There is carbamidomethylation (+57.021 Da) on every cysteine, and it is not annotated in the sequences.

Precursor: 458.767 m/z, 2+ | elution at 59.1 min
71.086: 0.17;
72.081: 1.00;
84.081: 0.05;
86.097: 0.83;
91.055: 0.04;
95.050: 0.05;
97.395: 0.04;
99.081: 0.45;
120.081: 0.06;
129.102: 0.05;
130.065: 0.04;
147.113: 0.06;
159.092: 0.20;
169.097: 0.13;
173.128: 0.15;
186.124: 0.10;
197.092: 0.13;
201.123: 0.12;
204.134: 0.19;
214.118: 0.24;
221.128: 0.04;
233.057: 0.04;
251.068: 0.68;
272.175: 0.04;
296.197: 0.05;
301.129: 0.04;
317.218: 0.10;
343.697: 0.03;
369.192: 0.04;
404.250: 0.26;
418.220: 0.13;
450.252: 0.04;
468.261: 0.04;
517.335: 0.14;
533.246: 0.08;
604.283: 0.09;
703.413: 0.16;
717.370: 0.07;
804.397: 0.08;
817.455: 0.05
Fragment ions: 72.081: immonium V, 84.081: immonium K-NH3, 86.097: immonium L/I, 129.102: y1-H2O+, 147.113: y1+, 159.092: immonium W, 173.128: int IS-CO, 186.124: a2+, 197.092: b2-NH3+, 201.123: int IS, 204.134: y2+, 214.118: b2+, 301.129: int NW, 317.218: y3+, 343.697: y6-NH3++, 404.250: y4+, 450.252: precursor-NH3++, 517.335: y5+, 703.413: y6+, 817.455: y7+
Putative IDs: {"VNWISLGK": "99%"}
PTMs: none
Chemical formula: C43H69N11O11
Monoisotopic mass: 915.5178 Da
Intensity explained: 63%
Cleavages seen: 7 of 7
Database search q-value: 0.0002
Taxon: Porites lobata
Residues whose order the peaks leave open: none

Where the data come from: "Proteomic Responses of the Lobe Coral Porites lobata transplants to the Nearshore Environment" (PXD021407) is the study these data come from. In terms of species, the sample is from Porites lobata. Sample details: material: coral fragment; extract: host S9 post-mitochondrial protein fraction, tryptic digest. The peptides result from digestion with trypsin. The instrument in this experiment was Q Exactive; ions were fragmented by HCD.